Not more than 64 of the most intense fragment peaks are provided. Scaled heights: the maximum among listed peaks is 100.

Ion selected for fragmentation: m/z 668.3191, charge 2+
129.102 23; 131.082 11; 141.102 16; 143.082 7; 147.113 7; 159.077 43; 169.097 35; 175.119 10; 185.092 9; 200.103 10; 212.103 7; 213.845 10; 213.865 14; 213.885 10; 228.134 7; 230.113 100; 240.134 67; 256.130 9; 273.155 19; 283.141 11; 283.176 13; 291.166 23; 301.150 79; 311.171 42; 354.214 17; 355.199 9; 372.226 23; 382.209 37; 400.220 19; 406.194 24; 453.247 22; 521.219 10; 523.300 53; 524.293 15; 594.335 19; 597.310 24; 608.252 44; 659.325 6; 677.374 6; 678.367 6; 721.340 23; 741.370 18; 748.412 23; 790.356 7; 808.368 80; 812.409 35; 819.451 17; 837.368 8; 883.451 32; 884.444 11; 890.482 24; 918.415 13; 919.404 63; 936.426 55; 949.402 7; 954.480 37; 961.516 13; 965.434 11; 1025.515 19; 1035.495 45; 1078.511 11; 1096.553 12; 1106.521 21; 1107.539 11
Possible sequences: {"TGAAVQSISDDGSK": "90%"}
Modifications: none
Chemical formula: C53H90N16O24
Theoretical neutral mass: 1334.6314 Da
Matched intensity: 52%
Residues whose order the peaks leave open: T1-G2, G12-S13
Annotated peaks: 129.102 (y1-18), 131.082 (a2), 147.113 (y1), 159.077 (b2), 200.103 (int(GAA)), 212.103 (b3-18), 228.134 (int(VQ)), 230.113 (b3), 273.155 (y3-18), 283.141 (b4-18), 291.166 (y3), 301.150 (b4), 372.226 (a5), 382.209 (b5-18), 400.220 (b5), 406.194 (y4), 521.219 (y5), 608.252 (y6), 721.340 (y7), 790.356 (y8-18), 808.368 (y8), 918.415 (y9-18), 919.404 (y9-17), 936.426 (y9), 1035.495 (y10)
Apparently also in the isolation window: AAPAAAAAM(ox)APPGPR (2+), giving 143.082 (b2), 175.119 (y1), 240.134 (b3), 311.171 (b4), 453.247 (b6), 523.300 (y5), 594.335 (y6), 741.370 (y7), 812.409 (y8), 954.480 (y10), 1025.515 (y11), 1096.553 (y12)

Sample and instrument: The proteins had been digested by trypsin. Acquired on Q Exactive HF with HCD.